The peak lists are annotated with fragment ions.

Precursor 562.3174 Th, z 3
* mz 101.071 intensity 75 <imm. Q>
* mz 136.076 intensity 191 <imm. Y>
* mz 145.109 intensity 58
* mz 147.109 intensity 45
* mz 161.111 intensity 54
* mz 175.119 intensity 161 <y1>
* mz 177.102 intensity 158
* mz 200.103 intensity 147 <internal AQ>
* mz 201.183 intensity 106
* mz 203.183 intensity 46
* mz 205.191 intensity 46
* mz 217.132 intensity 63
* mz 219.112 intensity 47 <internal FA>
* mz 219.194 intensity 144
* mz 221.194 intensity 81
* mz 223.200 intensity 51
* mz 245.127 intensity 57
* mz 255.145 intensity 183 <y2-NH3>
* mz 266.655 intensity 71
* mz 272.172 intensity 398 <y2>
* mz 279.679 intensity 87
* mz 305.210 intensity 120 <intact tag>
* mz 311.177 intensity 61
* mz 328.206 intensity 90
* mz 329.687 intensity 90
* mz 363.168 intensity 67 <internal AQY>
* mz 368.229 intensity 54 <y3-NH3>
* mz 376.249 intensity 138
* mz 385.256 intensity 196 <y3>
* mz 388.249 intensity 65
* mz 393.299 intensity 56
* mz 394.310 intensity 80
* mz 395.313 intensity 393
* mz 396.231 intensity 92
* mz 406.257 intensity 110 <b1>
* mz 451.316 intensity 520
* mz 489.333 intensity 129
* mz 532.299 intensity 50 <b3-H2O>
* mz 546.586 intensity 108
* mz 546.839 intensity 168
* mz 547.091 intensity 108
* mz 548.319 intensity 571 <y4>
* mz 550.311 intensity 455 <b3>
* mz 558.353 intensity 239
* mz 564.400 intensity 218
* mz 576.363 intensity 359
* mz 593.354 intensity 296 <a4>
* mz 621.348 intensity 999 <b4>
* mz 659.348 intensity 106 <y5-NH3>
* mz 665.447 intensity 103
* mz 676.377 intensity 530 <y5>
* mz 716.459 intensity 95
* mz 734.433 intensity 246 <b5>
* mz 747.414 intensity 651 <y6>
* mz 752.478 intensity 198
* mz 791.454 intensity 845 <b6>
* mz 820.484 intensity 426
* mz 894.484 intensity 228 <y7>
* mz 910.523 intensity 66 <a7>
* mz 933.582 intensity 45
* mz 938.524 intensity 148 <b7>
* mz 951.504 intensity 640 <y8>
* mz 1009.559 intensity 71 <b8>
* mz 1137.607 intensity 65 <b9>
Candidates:
1) (+304.21)-TSGALGFAQYLPR (confident)
Modifications: an iTRAQ 8-plex tag on the N-terminus
Mass error: +3.1 ppm
Matched intensity: 61%
Backbone bonds with an ion: 11 of 12
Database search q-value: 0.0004
Protein match: AAA+ ATPase domain-containing protein (PTTT1_LOCUS34462, A0A8J9SAK7)
Species: Phaeodactylum tricornutum
Order not shown by the fragments: S2-G3

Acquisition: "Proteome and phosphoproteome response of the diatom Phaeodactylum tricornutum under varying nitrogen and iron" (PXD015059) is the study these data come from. The sample derives from Phaeodactylum tricornutum. Recorded for this sample: material: cells. Cleavage enzyme: trypsin. Measured on LTQ Orbitrap Velos.